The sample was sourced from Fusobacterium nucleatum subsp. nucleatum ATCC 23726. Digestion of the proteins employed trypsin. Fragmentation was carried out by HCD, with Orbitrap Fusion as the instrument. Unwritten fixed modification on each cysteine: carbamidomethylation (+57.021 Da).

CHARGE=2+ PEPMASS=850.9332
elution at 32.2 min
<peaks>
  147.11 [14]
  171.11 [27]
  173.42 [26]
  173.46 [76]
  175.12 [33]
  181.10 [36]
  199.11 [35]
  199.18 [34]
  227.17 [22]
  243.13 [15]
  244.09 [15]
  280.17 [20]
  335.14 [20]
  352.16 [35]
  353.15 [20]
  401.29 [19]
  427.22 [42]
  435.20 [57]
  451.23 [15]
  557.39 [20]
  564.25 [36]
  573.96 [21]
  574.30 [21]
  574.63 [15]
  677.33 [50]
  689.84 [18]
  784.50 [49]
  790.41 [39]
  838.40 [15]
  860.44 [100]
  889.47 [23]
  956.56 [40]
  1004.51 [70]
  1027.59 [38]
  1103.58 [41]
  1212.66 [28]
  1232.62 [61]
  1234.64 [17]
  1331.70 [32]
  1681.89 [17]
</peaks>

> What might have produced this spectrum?
GNPTVEVDVILECGAK [almost certain, 99%]

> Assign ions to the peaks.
{"y9": 1004.51, "y11": 1232.62, "y4": 435.20, "y6": 677.33, "internal PTVE": 427.22, "y10": 1103.58, "y7": 790.41, "y5": 564.25, "b4-H2O": 352.16, "y12": 1331.70, "y8": 889.47, "b5-H2O": 451.23, "y1": 147.11}

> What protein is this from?
Enolase (eno, Q8RI55), residues 17 to 32.

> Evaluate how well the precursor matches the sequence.
Error in ppm: +4.0 (calculated m/z 850.9298).

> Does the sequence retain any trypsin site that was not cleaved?
No missed sites.

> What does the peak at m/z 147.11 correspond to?
That peak, m/z 147.11, is y1: the last residue (K), charge 1+.